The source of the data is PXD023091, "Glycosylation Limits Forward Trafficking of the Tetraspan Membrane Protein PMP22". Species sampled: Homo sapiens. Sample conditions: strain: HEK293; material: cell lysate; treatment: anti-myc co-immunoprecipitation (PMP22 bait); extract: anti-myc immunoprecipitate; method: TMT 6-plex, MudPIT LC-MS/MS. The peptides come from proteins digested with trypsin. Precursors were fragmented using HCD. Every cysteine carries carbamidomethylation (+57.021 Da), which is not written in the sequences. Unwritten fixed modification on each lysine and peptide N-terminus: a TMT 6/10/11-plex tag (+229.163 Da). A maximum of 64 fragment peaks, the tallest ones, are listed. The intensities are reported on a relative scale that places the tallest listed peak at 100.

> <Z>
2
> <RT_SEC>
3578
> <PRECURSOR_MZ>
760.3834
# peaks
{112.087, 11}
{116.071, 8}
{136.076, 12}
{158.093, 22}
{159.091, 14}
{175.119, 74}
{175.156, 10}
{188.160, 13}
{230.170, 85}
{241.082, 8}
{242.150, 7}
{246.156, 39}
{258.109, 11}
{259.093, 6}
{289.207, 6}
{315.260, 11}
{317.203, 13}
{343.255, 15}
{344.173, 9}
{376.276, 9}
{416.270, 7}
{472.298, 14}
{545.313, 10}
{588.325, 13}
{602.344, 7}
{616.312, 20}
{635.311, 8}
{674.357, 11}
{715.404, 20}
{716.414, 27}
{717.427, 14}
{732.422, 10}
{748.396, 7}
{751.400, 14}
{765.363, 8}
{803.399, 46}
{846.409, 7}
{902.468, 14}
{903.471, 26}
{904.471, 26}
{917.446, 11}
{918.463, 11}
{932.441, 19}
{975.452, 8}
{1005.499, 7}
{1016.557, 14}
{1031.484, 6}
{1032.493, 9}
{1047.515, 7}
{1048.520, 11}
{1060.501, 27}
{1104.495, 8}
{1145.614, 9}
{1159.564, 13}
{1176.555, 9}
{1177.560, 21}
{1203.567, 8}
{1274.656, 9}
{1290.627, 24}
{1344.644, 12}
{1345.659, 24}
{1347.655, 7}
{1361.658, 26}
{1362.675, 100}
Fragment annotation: 175.119 [y1+]; 588.325 [y4+]; 846.409 [y6+]; 975.452 [y7+]; 1104.495 [y8+]; 1203.567 [y9+]; 317.203 [b1+]; 416.270 [b2+]; 545.313 [b3+]; 674.357 [b4+]; 803.399 [b5+]; 932.441 [b6+]; 1060.501 [b7+]; 1159.564 [b8+]; 158.093 [y1-NH3+]; 344.173 [y2-NH3+]; 289.207 [a1+]; 112.087 [imm(R-NH3)]; 159.091 [imm(W)]; 230.170 [intact tag]
Match: SVEEEEQVWR, secure, 99%
Formula: C63[13C]4H103N16[15N]O23; Calculated mass: 1518.7517 Da; Precursor mass error: +0.3 ppm; Bonds covered: 9 of 9; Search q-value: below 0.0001; Source protein: Ribosome-binding protein 1 (RRBP1, Q9P2E9); Residues the ladder does not order: none